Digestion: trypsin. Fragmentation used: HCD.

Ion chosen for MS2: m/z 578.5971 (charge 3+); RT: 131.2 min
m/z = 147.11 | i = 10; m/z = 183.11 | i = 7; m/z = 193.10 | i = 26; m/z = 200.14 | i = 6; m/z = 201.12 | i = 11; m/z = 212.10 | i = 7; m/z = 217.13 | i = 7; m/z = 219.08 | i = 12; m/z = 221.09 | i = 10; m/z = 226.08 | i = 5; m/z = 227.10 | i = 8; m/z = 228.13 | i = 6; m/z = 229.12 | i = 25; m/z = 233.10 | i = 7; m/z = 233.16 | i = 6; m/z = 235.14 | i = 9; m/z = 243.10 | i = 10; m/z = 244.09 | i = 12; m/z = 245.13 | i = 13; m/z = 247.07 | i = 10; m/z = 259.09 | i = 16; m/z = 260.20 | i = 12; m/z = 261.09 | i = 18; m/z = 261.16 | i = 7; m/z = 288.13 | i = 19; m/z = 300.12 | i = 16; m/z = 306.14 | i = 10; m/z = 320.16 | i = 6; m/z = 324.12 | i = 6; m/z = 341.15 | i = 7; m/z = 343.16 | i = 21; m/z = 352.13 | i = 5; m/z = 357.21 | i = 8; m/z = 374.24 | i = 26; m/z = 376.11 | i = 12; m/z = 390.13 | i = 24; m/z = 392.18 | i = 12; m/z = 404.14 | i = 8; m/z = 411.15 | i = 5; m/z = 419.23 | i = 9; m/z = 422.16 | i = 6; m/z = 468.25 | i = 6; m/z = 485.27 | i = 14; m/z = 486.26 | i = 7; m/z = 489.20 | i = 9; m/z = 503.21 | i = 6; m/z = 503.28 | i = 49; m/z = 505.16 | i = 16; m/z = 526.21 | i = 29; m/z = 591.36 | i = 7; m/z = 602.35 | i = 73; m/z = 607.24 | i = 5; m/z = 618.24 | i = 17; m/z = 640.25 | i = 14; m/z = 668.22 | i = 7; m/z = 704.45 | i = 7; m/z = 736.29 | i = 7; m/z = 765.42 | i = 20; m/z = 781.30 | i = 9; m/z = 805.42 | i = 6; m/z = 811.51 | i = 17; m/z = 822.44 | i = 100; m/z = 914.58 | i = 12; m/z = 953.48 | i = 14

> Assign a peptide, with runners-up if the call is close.
1) LDMEEYMGYVENLK [0.99]

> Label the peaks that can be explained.
y1 147.11, int. GY-28 193.10, int. NL-28 200.14, a2 201.12, int. DM-28 219.08, int. GY 221.09, int. EN-18 226.08, int. NL 228.13, b2 229.12, int. ME-28 233.10, int. EN 244.09, int. DM 247.07, int. EE 259.09, y2 260.20, int. ME 261.09, int. GYV 320.16, int. VEN 343.16, int. YMG 352.13, y3-17 357.21, y3 374.24, int. DME 376.11, int. MEE 390.13, int. YVE 392.18, int. EEY-18 404.14, int. EEY 422.16, y4-18 485.27, y4-17 486.26, b4 489.20, y4 503.28, int. DMEE 505.16, y5 602.35, b5 618.24, y6 765.42, b6 781.30, y7 822.44, y8 953.48